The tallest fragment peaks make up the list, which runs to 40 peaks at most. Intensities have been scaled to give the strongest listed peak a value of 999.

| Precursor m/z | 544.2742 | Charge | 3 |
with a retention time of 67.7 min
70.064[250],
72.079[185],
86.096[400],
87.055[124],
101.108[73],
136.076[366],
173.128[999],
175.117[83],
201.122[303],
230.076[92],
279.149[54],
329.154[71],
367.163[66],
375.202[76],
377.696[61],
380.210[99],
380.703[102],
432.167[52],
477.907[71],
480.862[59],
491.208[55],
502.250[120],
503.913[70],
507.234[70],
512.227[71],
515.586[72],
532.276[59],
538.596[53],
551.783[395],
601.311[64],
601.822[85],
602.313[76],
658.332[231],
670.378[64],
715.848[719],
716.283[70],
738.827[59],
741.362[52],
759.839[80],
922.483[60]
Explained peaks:
| m/z | ion |
|---|---|
| 72.079 | imm(V) |
| 86.096 | imm(L/I) |
| 87.055 | imm(N) |
| 173.128 | a2 |
| 175.117 | y1 |
| 201.122 | b2 |
| 230.076 | DN internal |
| 375.202 | y3 |
| 380.210 | y6²⁺ |
| 502.250 | y8²⁺ |
| 512.227 | b5-NH3 |
| 538.596 | precursor-NH3³⁺ |
| 551.783 | y9²⁺ |
| 601.311 | y10²⁺ |
| 658.332 | y11²⁺ |
| 715.848 | y12²⁺ |
Proposed peptides:
  SLDNVVEDIRDEAR [0.99]
Mass error: +3.0 ppm
Matched intensity: 66%
Bond coverage: 8 of 13
Organism: Haloferax mediterranei
Stretches of unproven order: S1-L2, E7-D8, I9-D11, E12-A13

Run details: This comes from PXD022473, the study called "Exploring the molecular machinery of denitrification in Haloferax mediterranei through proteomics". The sample material stems from Haloferax mediterranei ATCC 33500. Conditions of this sample: strain: R-4 (ATCC 33500); material: membrane fraction (detergent micelles); genotype: wild type; treatment: anaerobic with 50 mM nitrate (denitrifying); time: 6 days anaerobic incubation; medium: 20% salt water with 0.5% yeast extract; extract: Triton X-100 solubilised membrane proteins; method: reversed-phase peptide LC, positive ESI QTOF, Auto MS/MS. Protein digestion was performed with trypsin. Peptides were fragmented with CID.